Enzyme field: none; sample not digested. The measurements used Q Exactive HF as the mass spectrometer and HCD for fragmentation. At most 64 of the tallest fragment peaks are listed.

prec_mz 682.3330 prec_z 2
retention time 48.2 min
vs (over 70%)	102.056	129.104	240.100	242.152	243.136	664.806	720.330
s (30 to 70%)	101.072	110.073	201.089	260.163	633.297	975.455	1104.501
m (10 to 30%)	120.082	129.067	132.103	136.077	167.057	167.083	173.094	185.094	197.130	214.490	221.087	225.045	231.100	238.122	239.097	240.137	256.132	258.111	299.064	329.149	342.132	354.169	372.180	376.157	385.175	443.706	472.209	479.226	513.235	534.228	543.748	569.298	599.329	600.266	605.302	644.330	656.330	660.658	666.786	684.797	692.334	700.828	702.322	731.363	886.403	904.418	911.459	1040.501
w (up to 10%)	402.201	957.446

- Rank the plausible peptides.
  KEM[+15.9949]EVSPSAEQL [0.99]

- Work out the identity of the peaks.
  m/z 132.103: y1+
m/z 260.163: y2+
m/z 644.330: y6+
m/z 731.363: y7+
m/z 534.228: b4+
m/z 633.297: b5+
m/z 720.330: b6+
m/z 904.418: b8+
m/z 975.455: b9+
m/z 1104.501: b10+
m/z 242.152: y2-H2O+
m/z 243.136: y2-NH3+
m/z 372.180: y3-NH3+
m/z 240.137: b2-H2O+
m/z 569.298: b5-CH4SO+
m/z 656.330: b6-CH4SO+
m/z 702.322: b6-H2O+
m/z 886.403: b8-H2O+
m/z 443.706: b8-H2O++
m/z 911.459: b9-CH4SO+
m/z 957.446: b9-H2O+
m/z 479.226: b9-H2O++
m/z 1040.501: b10-CH4SO+
m/z 543.748: b10-H2O++
m/z 605.302: a5+
m/z 692.334: a6+
m/z 238.122: internal PSA-H2O
m/z 256.132: internal PSA
m/z 329.149: internal AEQ
m/z 376.157: internal M[+15.9949]EV
m/z 385.175: internal PSAE
m/z 513.235: internal PSAEQ
m/z 101.072: imm. Q
m/z 102.056: imm. E

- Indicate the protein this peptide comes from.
  Huntingtin (HTT, P42858), residues 343 to 354.

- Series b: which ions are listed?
  b4, b5, b6, b8, b9 and b10.